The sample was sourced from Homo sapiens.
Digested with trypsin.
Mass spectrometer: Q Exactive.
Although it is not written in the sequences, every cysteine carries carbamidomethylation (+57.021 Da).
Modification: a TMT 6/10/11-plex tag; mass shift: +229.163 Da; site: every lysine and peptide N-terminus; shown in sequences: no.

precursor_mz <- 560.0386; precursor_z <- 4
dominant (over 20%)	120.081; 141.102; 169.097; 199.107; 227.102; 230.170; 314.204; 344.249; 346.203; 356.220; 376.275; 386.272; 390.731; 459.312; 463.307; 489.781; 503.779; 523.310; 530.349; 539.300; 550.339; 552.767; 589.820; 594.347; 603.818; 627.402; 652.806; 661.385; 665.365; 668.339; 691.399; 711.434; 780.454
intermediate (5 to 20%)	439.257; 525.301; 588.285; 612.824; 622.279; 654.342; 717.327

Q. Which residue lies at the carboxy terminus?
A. K = lysine.

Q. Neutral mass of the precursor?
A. 2236.125 Da, calculated as (m/z − 1.00728) × 4.

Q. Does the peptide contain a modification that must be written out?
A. Yes; phosphorylation on S5 and oxidation on M14.

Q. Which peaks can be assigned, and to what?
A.
m/z 141.102: internal PA-CO
m/z 169.097: internal PA
m/z 199.107: internal PE-CO
m/z 227.102: internal PE
m/z 230.170: cleaved tag
m/z 314.204: y4-CH4SO(2+)
m/z 346.203: y4(2+)
m/z 356.220: b4(2+)
m/z 376.275: y1
m/z 386.272: b1
m/z 390.731: b5-H3PO4(2+)
m/z 439.257: b6-H3PO4(2+)
m/z 459.312: y2-CH4SO
m/z 503.779: b7-H3PO4(2+)
m/z 523.310: y2
m/z 530.349: y3-CH4SO
m/z 539.300: b8-H3PO4(2+)
m/z 552.767: b7(2+)
m/z 588.285: b8(2+)
m/z 594.347: y3
m/z 603.818: b9-H3PO4(2+)
m/z 627.402: y4-CH4SO
m/z 652.806: b9(2+)
m/z 668.339: b10-H3PO4(2+)
m/z 691.399: y4
m/z 711.434: b4
m/z 717.327: b10(2+)
m/z 780.454: b5-H3PO4

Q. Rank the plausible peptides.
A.
  RPLDS[Phospho]PEAEELPAM[Oxidation]K, very strong

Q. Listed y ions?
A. y1, y2, y3 and y4.

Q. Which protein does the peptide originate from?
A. Transcription initiation factor TFIID subunit 3 (TAF3, Q5VWG9), residues 179 to 193.